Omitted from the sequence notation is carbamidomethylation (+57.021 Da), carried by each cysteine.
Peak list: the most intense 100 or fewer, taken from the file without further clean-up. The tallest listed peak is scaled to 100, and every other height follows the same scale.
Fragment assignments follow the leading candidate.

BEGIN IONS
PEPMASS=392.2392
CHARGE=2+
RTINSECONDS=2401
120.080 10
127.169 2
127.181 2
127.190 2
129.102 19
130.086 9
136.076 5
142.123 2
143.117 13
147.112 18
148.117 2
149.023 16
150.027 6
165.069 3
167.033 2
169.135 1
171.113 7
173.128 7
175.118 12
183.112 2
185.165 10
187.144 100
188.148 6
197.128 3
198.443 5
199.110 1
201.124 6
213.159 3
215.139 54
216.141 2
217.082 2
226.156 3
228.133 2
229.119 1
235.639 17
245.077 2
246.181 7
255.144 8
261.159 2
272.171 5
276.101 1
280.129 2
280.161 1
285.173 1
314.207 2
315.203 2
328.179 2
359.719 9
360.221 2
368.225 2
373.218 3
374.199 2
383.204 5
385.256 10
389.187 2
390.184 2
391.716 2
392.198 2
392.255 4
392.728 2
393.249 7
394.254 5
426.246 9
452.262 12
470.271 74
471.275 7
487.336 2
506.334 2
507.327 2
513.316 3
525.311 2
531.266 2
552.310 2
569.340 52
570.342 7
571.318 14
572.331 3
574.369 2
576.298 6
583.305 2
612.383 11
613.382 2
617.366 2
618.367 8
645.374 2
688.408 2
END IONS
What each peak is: 175.118: y1, 272.171: y2, 373.218: y3, 470.271: y4, 235.639: y4(2+), 569.340: y5, 285.173: y5(2+), 215.139: b2, 314.207: b3, 255.144: y2-NH3, 452.262: y4-H2O, 552.310: y5-NH3, 197.128: b2-H2O, 187.144: a2, 185.165: int IV-CO, 213.159: int IV, 188.148: a2 M+1, 216.141: b2 M+1, 471.275: y4 M+1, 570.342: y5 M+1
Best match: TIVPTPR
Probability correct: 0.90
Close rivals: none found
Explained intensity: 56%
Bonds covered: 5 of 6
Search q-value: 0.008
Precursor neutral mass: 782.464 Da
Residues the ladder does not order: T1-I2

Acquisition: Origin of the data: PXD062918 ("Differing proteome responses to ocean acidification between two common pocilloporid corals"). The origin of the sample is Stylophora pistillata. Conditions of this sample: material: whole body tissue; treatment: seawater pCO2 ~480 ppm (control); time: 62 days; medium: seawater at 28 C; method: Q Exactive HF, label-free. Digested with trypsin. Which fragmentation method? HCD.